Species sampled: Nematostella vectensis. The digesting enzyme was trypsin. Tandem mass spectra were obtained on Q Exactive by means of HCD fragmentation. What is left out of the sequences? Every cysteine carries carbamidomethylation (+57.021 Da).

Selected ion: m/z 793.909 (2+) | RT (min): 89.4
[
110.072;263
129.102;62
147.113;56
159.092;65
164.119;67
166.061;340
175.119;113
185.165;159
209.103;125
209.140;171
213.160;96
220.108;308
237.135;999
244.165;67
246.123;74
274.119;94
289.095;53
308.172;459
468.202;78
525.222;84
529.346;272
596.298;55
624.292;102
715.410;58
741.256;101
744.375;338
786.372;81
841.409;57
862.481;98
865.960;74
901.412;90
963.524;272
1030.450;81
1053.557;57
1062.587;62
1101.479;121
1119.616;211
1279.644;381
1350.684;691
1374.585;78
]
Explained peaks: b(2) at 237.135, y(12) at 1350.684, b(3) at 308.172, y(11) at 1279.644, y(13)^2+ at 744.375, y(8) at 963.524, y(4) at 529.346, imm H at 110.072, y(10) at 1119.616, a(2) at 209.140, HA internal at 209.103, y(1) at 175.119, b(6) at 624.292, y(7) at 862.481, b(5) at 525.222, b(4) at 468.202, y(9) at 1062.587, y(6) at 715.410, a(6) at 596.298, ACG internal at 289.095
Candidates:
  VHACGVTFADLLQR (very strong, 99%)
Chemical formula: C69H111N21O20S | Calculated mass: 1585.8035 Da | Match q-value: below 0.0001 | Species: Nematostella vectensis